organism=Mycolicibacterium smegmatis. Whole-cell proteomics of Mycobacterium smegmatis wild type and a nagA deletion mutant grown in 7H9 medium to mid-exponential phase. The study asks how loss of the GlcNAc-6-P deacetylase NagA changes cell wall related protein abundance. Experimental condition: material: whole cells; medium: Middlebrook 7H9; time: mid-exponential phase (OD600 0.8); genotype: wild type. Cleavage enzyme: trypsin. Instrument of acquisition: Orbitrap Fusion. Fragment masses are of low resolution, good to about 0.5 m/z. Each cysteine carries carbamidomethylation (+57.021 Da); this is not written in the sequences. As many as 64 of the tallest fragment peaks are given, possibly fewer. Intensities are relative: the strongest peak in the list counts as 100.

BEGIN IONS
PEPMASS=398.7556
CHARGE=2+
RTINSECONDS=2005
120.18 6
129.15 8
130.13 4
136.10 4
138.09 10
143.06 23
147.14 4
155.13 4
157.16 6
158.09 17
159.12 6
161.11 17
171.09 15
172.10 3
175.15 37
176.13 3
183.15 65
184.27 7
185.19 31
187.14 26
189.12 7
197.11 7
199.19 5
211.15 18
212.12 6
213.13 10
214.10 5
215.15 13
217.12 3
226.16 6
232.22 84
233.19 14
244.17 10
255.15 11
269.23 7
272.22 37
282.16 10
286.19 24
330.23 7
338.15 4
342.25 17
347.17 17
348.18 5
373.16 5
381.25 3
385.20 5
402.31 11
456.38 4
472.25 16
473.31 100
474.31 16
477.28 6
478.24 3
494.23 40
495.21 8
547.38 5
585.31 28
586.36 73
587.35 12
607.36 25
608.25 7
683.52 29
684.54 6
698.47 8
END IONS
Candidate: LPIAVQR
Match confidence: 99%
Modified residues: none; Chemical formula: C36H65N11O9; Theoretical neutral mass: 795.4967 Da; Taxon: Mycolicibacterium smegmatis; Precursor neutral mass: 795.497 Da
Identified fragments: 175.15 is y1, 402.31 is y3, 473.31 is y4, 586.36 is y5, 683.52 is y6, 342.25 is y6 2+, 211.15 is b2, 494.23 is b5, 157.16 is y1-H2O, 158.09 is y1-NH3, 286.19 is y2-NH3, 385.20 is y3-NH3, 183.15 is a2, 474.31 is y4 13C, 495.21 is b5 13C, 587.35 is y5 13C, 684.54 is y6 13C